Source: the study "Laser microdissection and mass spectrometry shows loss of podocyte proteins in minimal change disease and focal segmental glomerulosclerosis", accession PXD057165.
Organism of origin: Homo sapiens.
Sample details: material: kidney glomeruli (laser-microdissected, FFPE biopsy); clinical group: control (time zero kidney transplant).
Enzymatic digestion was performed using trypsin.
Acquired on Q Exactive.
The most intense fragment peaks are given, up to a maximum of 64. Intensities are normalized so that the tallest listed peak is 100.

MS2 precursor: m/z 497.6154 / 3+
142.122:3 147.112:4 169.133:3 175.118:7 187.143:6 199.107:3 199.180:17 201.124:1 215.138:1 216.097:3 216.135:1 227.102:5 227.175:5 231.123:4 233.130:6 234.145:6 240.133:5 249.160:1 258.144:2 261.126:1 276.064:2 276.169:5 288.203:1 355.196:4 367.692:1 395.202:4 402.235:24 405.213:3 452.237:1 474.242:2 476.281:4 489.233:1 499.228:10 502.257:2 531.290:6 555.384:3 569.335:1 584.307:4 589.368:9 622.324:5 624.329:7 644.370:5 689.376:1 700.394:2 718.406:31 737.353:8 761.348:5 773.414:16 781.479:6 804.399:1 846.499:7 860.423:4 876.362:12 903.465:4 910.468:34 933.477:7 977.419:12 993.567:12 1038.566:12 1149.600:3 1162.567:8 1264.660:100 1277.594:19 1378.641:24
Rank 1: LLPEKHEIENLR
Estimated probability: 99%
Modified residues: none
Elemental formula: C66H111N19O20
Mass error: -0.6 ppm
Taxon: Homo sapiens
Assignments: 175.118 y1 +R | 288.203 y2 +L | 531.290 y4 +EN | 644.370 y5 +I | 773.414 y6 +E | 910.468 y7 +H | 1038.566 y8 +K | 584.307 y9(2+) +E | 1264.660 y10 +P | 689.376 y11(2+) +L | 227.175 b2 +LL | 1149.600 y9-18 | 199.180 a2 | 199.107 int PE-28 | 227.102 int PE | 240.133 int EK-18 | 258.144 int EK | 355.196 int PEK | 395.202 int EKH